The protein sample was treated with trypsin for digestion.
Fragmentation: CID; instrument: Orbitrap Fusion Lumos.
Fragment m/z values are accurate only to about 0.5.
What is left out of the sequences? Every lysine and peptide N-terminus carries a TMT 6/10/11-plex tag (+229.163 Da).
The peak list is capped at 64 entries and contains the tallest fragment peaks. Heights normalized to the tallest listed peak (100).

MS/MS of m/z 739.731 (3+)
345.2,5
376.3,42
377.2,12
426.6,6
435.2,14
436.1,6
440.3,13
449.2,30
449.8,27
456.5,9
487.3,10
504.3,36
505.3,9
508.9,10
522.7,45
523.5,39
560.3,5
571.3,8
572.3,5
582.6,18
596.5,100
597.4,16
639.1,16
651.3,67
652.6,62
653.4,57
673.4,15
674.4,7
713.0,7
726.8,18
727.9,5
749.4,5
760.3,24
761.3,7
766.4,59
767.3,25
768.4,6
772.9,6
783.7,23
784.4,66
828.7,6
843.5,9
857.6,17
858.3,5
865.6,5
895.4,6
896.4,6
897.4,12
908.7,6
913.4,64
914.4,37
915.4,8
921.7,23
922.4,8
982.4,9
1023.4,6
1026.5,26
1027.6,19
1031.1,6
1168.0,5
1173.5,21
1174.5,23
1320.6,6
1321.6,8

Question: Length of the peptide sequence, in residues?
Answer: The peptide is 14 residues long.

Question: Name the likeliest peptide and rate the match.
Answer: DLTNSHFFLFDFQK
Confidence: 99%

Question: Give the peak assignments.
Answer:
345.2  b1
376.3  y1
377.2  y1 isotope
440.3  b2-H2O or b6-H2O++
449.2  b6++
487.3  y2-NH3
504.3  y2
505.3  y2 isotope
522.7  b7++
596.5  b8++
651.3  y3
673.4  b4
674.4  b4 isotope
726.8  b10++
760.3  b5
761.3  b5 isotope
766.4  y4
767.3  y4 isotope
772.9  y10++
783.7  b11++
857.6  b12++
895.4  y5-H2O
897.4  b6
913.4  y5
914.4  y5 isotope
921.7  b13++
1026.5  y6
1027.6  y6 isotope
1173.5  y7 or b8-H2O
1174.5  b8-NH3
1320.6  y8

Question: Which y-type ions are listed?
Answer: y1, y2, y3, y4, y5, y6, y8 and y10.

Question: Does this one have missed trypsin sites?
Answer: The peptide contains none.

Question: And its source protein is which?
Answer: Ribosomal RNA-processing protein 8 (RRP8, O43159), residues 418 to 431.

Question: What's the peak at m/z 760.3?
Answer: The peak at m/z 760.3 is b5: the first 5 residues (DLTNS), charge 1+.